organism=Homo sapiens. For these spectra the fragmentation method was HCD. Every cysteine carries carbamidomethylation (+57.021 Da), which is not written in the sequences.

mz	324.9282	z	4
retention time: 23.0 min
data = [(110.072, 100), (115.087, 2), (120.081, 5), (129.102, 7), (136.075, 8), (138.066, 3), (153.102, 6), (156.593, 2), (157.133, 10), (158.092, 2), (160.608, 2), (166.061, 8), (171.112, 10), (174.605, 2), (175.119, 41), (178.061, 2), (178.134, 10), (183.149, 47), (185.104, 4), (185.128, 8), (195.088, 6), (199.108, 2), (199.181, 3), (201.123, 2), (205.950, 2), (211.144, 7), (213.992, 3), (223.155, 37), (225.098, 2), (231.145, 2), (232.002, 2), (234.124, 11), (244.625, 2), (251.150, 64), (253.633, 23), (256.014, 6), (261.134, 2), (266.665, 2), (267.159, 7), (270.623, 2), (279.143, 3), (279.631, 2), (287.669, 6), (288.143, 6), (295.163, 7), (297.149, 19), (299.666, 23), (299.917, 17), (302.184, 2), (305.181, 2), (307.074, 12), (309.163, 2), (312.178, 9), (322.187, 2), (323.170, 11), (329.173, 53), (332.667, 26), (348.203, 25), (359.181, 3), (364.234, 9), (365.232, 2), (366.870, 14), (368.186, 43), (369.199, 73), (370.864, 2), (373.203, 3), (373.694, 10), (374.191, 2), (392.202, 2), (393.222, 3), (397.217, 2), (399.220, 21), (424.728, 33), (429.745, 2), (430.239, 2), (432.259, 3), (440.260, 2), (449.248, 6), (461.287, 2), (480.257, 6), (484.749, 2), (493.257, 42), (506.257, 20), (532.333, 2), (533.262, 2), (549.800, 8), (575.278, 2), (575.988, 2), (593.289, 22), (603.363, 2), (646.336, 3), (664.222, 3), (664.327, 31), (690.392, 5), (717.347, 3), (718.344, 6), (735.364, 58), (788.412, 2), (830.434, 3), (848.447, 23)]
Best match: TPLHLAASHGHR
Match probability: 99%
Mods: none
Precursor mass error: -0.8 ppm
Explained intensity: 75%
Bonds covered: 10 of 11
Measured neutral mass: 1295.684 Da
Stretches of unproven order: L3-H4
Peak identities: y1 at 175.119; y2 at 312.178; y2++ at 156.593; y3 at 369.199; y3++ at 185.104; y4 at 506.257; y4++ at 253.633; y5 at 593.289; y5++ at 297.149; y6 at 664.327; y6++ at 332.667; y7 at 735.364; y7++ at 368.186; y8 at 848.447; y8++ at 424.728; y10++ at 549.800; y10+++ at 366.870; y11+++ at 399.220; y11++++ at 299.666; b2 at 199.108; b4 at 449.248; y1-NH3 at 158.092; y5-H2O at 575.278; y5-H2O++ at 288.143; y7-H2O at 717.347; y7-NH3 at 718.344; y7-H2O++ at 359.181; y8-H2O at 830.434; y9-NH3++ at 484.749; a2 at 171.112; LA-CO internal at 157.133; PL-CO internal at 183.149; LA internal at 185.128; HG internal at 195.088; PL internal at 211.144; LH-CO internal at 223.155; SH internal at 225.098; LH internal at 251.150; HLA internal at 322.187; PLH internal at 348.203; LHL internal at 364.234; HLAA internal at 393.222; PLHL internal at 461.287; PLHLAA internal at 603.363; imm H at 110.072; y11++++ isotope at 299.917